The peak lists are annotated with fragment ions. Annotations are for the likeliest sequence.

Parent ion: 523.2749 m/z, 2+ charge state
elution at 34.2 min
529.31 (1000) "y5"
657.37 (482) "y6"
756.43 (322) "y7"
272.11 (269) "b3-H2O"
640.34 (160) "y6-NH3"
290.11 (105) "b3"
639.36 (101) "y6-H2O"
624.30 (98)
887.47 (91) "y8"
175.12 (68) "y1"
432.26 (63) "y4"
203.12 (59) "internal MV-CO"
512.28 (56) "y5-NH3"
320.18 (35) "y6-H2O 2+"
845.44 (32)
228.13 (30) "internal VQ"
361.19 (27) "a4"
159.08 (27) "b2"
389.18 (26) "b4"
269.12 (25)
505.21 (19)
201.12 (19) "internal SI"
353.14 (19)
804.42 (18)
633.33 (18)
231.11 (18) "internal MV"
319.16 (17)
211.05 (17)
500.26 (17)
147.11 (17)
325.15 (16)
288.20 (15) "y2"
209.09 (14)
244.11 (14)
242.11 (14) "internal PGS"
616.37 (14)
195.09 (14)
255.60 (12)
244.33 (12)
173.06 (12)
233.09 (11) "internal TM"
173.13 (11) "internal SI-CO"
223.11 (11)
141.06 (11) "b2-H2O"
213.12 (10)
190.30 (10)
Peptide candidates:
* GTMVQPGSIR (very strong)
Matched intensity: 87%; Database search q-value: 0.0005; From protein: Alpha,alpha-trehalose-phosphate synthase [UDP-forming] 5 (TPS5, O23617); Residues: 600-609; Species: Arabidopsis thaliana; Measured neutral mass: 1044.535 Da

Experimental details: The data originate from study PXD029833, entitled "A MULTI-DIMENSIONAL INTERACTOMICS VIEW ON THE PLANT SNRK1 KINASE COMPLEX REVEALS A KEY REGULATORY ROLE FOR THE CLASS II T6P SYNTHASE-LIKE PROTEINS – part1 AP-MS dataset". Sample from Arabidopsis thaliana. GSrhino tag affinity purification on IgG magnetic beads from total protein extracts (some with DSP cross-linking or digitonin, or TAP), on-bead or in-solution Trypsin/Lys-C digestion, label-free LC-MS/MS on LTQ Orbitrap Velos or Q Exactive. The sample was digested using trypsin.